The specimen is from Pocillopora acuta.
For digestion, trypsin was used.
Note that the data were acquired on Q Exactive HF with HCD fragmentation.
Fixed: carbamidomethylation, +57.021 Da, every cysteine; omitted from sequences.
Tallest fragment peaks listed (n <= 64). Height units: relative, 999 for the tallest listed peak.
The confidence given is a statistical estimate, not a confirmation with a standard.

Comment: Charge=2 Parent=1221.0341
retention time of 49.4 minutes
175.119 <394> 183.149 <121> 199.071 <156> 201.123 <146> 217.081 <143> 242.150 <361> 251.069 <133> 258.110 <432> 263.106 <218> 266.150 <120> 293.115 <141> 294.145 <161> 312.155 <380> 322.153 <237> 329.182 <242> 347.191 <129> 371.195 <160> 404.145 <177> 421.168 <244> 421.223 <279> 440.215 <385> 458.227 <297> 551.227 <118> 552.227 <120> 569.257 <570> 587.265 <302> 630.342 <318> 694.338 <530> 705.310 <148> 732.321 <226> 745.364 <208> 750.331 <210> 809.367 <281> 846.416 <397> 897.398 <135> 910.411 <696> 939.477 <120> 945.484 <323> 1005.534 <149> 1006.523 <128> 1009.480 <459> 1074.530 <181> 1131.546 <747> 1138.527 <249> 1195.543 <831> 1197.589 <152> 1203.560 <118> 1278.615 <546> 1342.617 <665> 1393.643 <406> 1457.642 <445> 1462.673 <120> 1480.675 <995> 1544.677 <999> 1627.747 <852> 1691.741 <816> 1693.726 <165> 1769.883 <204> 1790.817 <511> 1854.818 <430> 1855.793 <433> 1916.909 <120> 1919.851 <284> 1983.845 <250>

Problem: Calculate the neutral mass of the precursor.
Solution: 2440.054 Da, calculated as (m/z − 1.00728) × 2.

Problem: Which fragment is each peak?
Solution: y(1)+ +R 175.119; y(2)+ +M[Oxidation] 322.153; y(3)+ +V 421.223; y(5)+ +CI 694.338; y(6)+ +D 809.367; y(7)+ +T 910.411; y(8)+ +V 1009.480; y(9)+ +E 1138.527; y(10)+ +G 1195.543; y(11)+ +F 1342.617; y(12)+ +D 1457.642; y(13)+ +S 1544.677; y(14)+ +F 1691.741; y(15)+ +Y 1854.818; y(16)+ +E 1983.845; b(2)+ +ES 217.081; b(4)+ +LQ 458.227; b(5)+ +E 587.265; b(6)+ +Y 750.331; b(7)+ +F 897.398; y(5)-CH4SO+ 630.342; y(6)-CH4SO+ 745.364; y(7)-CH4SO+ 846.416; y(8)-CH4SO+ 945.484; y(9)-CH4SO+ 1074.530; y(10)-CH4SO+ 1131.546; y(11)-CH4SO+ 1278.615; y(12)-CH4SO+ 1393.643; y(13)-CH4SO+ 1480.675; y(14)-CH4SO+ 1627.747; y(15)-CH4SO+ 1790.817; y(16)-CH4SO+ 1919.851; b(2)-H2O+ 199.071; b(3)-H2O+ 312.155; b(4)-H2O+ 440.215; b(5)-H2O+ 569.257; b(6)-H2O+ 732.321; internal SL 201.123; internal LQ 242.150; internal QE 258.110; internal EY 293.115; internal SLQ 329.182; internal LQE 371.195

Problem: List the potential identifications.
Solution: ESLQEYFSDFGEVTDCIVM[Oxidation]R
How sure: secure
Next best: none

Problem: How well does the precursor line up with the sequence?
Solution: Calculated m/z: 1221.0354; error: -1.1 ppm.

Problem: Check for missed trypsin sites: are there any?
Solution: Missed sites: 0.

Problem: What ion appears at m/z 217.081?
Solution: The peak at m/z 217.081 is b(2)+: the first 2 residues (ES), charge 1+.